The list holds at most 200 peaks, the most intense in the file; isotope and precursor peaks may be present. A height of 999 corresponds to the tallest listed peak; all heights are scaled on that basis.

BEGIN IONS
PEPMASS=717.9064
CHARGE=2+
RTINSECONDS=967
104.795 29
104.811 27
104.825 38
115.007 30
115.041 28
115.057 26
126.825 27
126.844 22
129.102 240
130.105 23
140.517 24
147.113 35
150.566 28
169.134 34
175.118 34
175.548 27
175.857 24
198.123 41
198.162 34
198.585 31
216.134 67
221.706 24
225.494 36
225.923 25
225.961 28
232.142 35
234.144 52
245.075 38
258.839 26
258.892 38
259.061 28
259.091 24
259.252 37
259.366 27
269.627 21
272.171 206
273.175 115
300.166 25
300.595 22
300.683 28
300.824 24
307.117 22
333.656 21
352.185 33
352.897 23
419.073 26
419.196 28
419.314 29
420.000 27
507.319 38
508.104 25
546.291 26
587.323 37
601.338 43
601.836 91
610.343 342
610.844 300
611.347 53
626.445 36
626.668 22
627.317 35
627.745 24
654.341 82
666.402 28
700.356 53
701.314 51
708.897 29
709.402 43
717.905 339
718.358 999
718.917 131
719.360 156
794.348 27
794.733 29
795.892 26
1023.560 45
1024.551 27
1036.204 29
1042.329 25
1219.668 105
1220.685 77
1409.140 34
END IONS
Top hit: SKPVNKDRYISK
Probability: 90%
PTMs: none; Formula: C63H107N19O19; Theoretical neutral mass: 1433.7991 Da; Matched intensity: 33%; Backbone bonds with an ion: 4 of 11; Source protein: Small nuclear ribonucleoprotein Sm D2 (SNRPD2, P62316); Location: 87-98; Taxon: Homo sapiens; Residues the ladder does not order: S1-K2, P3-V4, N5-I10
Peak assignments: y(1) (147.113) | y(2) (234.144) | y(8) (1023.560) | y(10) 2+ (610.343) | b(2) (216.134) | b(10) 2+ (601.338) | y(1)-H2O (129.102) | y(10)-NH3 2+ (601.836) | b(2)-H2O (198.123) | prec-H2O 2+ (708.897) | prec 2+ (717.905) | y(1)-H2O isotope (130.105) | y(10) 2+ isotope (610.844) | y(10) 2+ 2nd isotope (611.347) | prec-H2O 2+ isotope (709.402)

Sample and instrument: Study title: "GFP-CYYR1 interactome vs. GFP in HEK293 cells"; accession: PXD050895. Origin (species): Homo sapiens. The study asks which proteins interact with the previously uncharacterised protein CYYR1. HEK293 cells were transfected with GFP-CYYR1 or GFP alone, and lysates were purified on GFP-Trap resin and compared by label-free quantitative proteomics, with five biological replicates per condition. Proteins were cut into peptides with trypsin. MS instrument: Q Exactive HF-X | fragmentation: HCD.